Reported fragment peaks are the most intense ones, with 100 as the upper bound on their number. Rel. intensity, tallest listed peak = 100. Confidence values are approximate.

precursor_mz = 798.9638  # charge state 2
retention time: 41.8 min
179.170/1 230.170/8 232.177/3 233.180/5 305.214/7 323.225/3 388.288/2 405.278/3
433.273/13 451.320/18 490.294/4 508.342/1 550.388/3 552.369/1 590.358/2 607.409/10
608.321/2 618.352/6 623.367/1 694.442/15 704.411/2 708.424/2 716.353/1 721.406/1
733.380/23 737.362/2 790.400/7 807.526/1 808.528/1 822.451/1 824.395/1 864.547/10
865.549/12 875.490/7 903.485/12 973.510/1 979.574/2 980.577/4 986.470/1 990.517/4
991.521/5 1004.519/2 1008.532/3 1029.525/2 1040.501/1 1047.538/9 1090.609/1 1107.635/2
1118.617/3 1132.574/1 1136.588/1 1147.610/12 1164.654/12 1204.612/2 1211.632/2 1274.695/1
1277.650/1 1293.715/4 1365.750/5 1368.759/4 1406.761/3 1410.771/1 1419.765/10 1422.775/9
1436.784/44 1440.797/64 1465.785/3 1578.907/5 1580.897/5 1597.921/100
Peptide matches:
- [+304.2071]-QGQDGLSGVK[+304.2071], probability 0.99
Elemental formula: C56[13C]14H119N15[15N]4O22; Calculated monoisotopic mass: 1595.9128 Da; Protein: Endoplasmic reticulum resident protein 29 (Erp29, P52555); Protein positions: 183-192
Identified fragments:
305.214 intact tag
405.278 a1
433.273 b1
451.320 y1
490.294 b2
550.388 y2
590.358 a3
607.409 y3
618.352 b3
694.442 y4
716.353 b4-NH3
733.380 b4
790.400 b5
807.526 y5
808.528 y5 isotope
864.547 y6
875.490 a6
903.485 b6
979.574 y7
990.517 b7
1029.525 b8-H2O
1047.538 b8
1090.609 y8-NH3
1107.635 y8
1164.654 y9

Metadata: The origin of the sample is Rattus norvegicus. Sample details: material: hippocampus; time: aged (70 weeks old at start); tmt mix: ethanol gavage and water gavage rats; fraction: 24. The proteins were cleaved with trypsin. Acquired on Q Exactive HF.